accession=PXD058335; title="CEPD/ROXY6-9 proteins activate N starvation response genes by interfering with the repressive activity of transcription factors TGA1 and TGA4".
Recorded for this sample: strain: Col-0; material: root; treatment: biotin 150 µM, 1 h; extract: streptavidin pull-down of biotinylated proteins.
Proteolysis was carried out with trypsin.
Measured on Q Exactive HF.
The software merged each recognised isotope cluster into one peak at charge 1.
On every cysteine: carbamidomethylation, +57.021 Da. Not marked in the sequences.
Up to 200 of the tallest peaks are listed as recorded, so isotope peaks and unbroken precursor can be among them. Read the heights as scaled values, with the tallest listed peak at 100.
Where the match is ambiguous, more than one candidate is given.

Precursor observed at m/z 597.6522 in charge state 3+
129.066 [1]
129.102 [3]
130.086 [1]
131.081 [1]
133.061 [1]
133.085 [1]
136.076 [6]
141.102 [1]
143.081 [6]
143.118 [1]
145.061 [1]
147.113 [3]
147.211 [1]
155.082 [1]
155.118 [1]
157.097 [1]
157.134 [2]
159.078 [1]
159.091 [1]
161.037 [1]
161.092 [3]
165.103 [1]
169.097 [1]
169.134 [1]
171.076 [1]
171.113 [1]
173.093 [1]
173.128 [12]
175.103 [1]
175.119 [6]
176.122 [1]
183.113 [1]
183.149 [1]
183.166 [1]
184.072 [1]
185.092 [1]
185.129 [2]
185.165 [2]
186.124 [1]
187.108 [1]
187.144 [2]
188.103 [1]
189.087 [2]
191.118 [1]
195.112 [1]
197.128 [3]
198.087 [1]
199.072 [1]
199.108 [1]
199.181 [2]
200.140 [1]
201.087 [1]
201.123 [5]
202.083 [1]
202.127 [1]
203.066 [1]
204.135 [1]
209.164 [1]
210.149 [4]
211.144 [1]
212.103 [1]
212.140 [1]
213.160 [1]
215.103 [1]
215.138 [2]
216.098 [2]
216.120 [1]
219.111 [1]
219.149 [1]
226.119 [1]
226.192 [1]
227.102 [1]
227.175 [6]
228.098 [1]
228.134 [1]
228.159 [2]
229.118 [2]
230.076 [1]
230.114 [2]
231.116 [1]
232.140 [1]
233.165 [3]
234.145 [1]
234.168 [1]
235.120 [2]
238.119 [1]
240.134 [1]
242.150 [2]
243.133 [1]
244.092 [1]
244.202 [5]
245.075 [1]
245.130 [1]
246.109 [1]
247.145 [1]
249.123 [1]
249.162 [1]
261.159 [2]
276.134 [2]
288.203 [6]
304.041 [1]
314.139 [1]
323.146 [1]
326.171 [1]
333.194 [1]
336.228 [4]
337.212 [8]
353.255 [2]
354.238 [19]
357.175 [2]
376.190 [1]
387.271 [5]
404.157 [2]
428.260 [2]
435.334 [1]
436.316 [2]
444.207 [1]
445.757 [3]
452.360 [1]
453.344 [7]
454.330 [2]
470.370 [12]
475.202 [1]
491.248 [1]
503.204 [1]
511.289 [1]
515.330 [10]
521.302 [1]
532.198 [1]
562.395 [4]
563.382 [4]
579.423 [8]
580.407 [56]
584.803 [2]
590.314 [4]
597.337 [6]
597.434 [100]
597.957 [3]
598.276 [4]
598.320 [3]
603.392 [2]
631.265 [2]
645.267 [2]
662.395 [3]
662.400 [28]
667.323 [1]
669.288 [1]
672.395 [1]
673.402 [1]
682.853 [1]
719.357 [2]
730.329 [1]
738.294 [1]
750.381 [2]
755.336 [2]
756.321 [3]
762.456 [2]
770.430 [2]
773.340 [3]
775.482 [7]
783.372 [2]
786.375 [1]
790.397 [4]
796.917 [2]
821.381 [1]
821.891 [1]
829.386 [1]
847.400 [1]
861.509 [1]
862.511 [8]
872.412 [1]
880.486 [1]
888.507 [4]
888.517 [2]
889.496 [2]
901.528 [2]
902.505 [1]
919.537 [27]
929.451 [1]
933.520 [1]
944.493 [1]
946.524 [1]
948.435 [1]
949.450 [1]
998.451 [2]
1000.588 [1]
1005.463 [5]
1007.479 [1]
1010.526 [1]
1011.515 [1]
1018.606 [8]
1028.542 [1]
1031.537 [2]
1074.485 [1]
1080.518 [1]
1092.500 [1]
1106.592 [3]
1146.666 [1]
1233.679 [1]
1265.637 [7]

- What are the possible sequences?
  AAVDSNSQVGSIFQVLR
Confidence in the match: 99%

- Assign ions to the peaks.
  m/z 143.081: b2
m/z 175.119: y1
m/z 176.122: y1 M+1
m/z 242.150: b3
m/z 288.203: y2
m/z 357.175: b4
m/z 387.271: y3
m/z 444.207: b5
m/z 515.330: y4
m/z 662.400: y5
m/z 755.336: b8-H2O
m/z 756.321: b8-NH3
m/z 773.340: b8
m/z 775.482: y6
m/z 862.511: y7
m/z 872.412: b9
m/z 901.528: y8-H2O
m/z 902.505: y8-NH3
m/z 919.537: y8
m/z 998.451: b11-H2O
m/z 1000.588: y9-H2O
m/z 1018.606: y9
m/z 1146.666: y10

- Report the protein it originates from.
  V-type proton ATPase subunit a2 (VHA-a2, Q9SJT7), residues 364 to 380; the same sequence is also encoded elsewhere (other genes: 5).

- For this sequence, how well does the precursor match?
  With a calculated m/z of 597.6514, the error comes to +1.4 ppm.

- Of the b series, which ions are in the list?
  b2, b3, b4, b5, b8 and b9.